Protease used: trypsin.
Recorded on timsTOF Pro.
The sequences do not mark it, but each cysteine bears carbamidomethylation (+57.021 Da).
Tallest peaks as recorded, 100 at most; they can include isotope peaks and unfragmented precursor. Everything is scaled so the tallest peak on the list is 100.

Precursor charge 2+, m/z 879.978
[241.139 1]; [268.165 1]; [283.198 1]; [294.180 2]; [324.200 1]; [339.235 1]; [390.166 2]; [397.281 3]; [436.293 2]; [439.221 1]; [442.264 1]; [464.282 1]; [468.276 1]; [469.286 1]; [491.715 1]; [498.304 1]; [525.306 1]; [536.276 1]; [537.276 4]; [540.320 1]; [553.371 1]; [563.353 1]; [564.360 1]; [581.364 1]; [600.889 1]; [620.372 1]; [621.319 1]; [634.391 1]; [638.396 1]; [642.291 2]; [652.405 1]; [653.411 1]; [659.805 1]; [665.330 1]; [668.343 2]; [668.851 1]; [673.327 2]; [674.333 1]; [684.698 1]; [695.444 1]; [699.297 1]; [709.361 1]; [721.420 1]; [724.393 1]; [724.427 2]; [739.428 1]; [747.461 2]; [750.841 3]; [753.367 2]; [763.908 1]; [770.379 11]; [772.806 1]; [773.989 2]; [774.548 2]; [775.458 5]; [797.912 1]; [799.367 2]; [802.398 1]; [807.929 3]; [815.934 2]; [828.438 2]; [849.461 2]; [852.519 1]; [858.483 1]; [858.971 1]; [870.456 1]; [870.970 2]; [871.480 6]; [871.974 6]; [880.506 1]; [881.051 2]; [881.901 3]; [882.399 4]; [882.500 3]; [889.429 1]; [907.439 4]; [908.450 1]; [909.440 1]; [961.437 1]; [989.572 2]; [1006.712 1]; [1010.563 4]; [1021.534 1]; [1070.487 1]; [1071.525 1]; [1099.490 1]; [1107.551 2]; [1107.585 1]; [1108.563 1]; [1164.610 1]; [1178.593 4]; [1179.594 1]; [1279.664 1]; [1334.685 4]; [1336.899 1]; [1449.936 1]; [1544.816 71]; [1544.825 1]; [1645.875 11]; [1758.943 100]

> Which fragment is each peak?
internal PLG at 268.165, b3-H2O at 294.180, internal PEY at 390.166, y3 at 439.221, b5-H2O at 464.282, y4 at 536.276, a6 at 553.371, b6-H2O at 563.353, b6 at 581.364, b7-H2O at 634.391, b7 at 652.405, b7 13C at 653.411, y5 at 673.327, y5 13C at 674.333, b8-H2O at 721.420, y13(2+) at 724.393, b8 at 739.428, y6-NH3 at 753.367, y14-H2O(2+) at 763.908, y6 at 770.379, b15-H2O(2+) at 797.912, b9 at 852.519, precursor-H2O(2+) at 870.970, precursor-NH3(2+) at 871.480, precursor-NH3(2+) 13C at 871.974, y7-H2O at 889.429, y7 at 907.439, y7 13C at 908.450, b10 at 989.572, y9 at 1107.551, y9 13C at 1108.563, y10 at 1178.593, y10 13C at 1179.594, y12 at 1334.685, y14 at 1544.816, y15 at 1645.875, precursor at 1758.943

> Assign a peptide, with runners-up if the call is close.
LTPLGVASLHPHPEYK, 99%

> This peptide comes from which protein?
complement subcomponent C1r (A0A8K9WY09, Oncorhynchus mykiss), residues 594 to 609 (not unique: other genes encoding it, 6).

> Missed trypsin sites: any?
No missed sites.

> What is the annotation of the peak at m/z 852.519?
m/z 852.519 corresponds to b9, i.e. the first 9 residues (LTPLGVASL), charge 1+.

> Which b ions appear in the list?
b6, b7, b8, b9 and b10.